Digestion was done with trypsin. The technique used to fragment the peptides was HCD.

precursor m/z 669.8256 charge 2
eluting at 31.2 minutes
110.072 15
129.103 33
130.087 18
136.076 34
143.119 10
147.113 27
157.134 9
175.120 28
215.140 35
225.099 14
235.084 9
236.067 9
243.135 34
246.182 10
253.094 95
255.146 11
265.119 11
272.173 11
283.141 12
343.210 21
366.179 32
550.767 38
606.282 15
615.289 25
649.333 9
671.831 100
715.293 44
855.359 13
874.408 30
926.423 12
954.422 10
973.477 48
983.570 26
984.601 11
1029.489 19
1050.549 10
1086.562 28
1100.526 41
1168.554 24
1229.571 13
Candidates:
1. N[+0.9840]HIVTEWDAPR 0.98
Mods: deamidation on N1
Formula: C59H87N17O19
Mass error: +0.2 ppm
Intensity explained: 35%
Bond coverage: 6 of 10
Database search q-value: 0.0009
Neutral mass: 1337.637 Da
Residues the ladder does not order: N1-H2, T5-D8
Peak assignments:
| m/z | ion |
|---|---|
| 253.094 | b2 |
| 973.477 | y8 |
| 366.179 | b3 |
| 874.408 | y7 |
| 1086.562 | y9 |
| 175.120 | y1 |
| 343.210 | y3 |
| 110.072 | immonium H |
| 225.099 | a2 |
| 255.146 | y2-NH3 |
| 272.173 | y2 |
| 235.084 | b2-H2O |
| 236.067 | b2-NH3 |